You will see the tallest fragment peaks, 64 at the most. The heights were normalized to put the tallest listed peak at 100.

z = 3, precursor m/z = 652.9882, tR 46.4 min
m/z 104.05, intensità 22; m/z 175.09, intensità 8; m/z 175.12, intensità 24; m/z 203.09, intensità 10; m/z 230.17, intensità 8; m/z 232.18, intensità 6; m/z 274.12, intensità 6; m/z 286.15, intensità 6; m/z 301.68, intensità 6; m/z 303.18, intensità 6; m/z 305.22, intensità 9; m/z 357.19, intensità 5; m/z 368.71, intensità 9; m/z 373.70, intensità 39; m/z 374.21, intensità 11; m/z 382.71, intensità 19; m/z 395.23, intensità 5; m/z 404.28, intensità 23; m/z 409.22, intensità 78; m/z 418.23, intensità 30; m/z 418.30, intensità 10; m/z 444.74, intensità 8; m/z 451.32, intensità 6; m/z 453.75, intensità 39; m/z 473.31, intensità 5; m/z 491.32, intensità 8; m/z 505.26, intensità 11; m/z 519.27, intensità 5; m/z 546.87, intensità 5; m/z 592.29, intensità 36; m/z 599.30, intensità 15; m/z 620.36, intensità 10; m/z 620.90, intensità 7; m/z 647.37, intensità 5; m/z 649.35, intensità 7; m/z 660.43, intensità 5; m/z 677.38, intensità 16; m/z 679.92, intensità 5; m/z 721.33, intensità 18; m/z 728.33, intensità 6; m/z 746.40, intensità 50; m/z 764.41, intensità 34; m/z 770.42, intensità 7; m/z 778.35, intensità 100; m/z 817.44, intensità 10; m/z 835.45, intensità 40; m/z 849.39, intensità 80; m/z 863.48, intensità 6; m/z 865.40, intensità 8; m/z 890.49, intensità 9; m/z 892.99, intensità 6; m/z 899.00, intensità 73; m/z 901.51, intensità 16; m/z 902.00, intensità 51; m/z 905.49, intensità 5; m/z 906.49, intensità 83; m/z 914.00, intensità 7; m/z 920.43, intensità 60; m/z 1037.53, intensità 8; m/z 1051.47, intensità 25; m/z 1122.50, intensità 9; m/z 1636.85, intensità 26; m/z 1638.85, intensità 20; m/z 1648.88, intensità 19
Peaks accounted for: 104.05 imm. M, 175.09 internal-AM-CO, 175.12 y1, 203.09 internal-AM, 274.12 internal-AAM, 286.15 y2-NH3, 303.18 y2, 305.22 whole tag, 357.19 y3-NH3, 374.21 y3, 404.28 b1, 473.31 b2-H2O, 491.32 b2, 505.26 y4, 592.29 y5, 620.36 b3, 677.38 b4, 721.33 y6, 746.40 b5-H2O, 764.41 b5, 778.35 y7, 817.44 b6-H2O, 835.45 b6, 849.39 y8, 906.49 b7, 920.43 y9, 1037.53 b8, 1051.47 y10, 1122.50 y11
Proposed sequence: [TMTpro]-VSEGSAAMAAGESMAQR 99%
Modifications: a TMTpro tag on the N-terminus
Theoretical neutral mass: 1955.9366 Da
Intensity explained: 56%
Backbone bonds with an ion: 16 of 16
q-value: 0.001
Protein match: Oligoribonuclease, mitochondrial (Rexo2, Q9D8S4)
Position in protein: 26-42
Organism: Mus musculus
Measured neutral mass: 1955.943 Da
Peptide ends: one end was not made by the enzyme
Order taken from the database: none

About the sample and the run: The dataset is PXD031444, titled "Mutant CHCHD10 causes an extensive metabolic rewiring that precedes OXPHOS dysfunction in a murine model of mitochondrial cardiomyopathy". Organism of origin: Mus musculus. Protease: trypsin. Acquisition: HCD on Orbitrap Fusion Lumos.